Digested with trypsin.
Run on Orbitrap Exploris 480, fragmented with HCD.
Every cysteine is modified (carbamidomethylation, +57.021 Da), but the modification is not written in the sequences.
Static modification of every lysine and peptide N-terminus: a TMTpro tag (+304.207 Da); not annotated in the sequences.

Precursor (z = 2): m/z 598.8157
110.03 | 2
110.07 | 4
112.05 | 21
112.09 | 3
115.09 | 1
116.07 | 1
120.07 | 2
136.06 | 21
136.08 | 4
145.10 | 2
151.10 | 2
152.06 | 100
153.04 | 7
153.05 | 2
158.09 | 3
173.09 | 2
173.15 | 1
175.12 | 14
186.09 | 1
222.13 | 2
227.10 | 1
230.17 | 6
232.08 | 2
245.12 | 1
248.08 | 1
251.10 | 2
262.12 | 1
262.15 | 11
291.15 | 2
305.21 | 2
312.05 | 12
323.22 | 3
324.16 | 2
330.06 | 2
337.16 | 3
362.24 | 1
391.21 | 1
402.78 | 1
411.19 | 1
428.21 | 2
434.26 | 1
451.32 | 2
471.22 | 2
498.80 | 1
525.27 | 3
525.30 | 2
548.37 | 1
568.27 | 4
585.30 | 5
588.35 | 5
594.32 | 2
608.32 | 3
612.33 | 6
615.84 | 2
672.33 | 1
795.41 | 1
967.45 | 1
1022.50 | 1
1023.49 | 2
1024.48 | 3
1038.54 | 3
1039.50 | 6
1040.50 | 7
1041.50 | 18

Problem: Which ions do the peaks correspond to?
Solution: 112.09 imm. R-NH3 | 136.08 imm. Y | 158.09 y_1-NH3 | 175.12 y_1 | 245.12 y_2-NH3 | 262.15 y_2 | 305.21 tag ion | 362.24 b_1 | 471.22 y_4-NH3 | 525.30 b_2 | 568.27 y_5-NH3 | 585.30 y_5 | 594.32 b_3-H2O | 612.33 b_3 | 672.33 y_6

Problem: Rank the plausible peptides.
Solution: GYSPPESR
Match confidence: secure, 98%
Not ruled out: none found

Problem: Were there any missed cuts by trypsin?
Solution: No missed sites.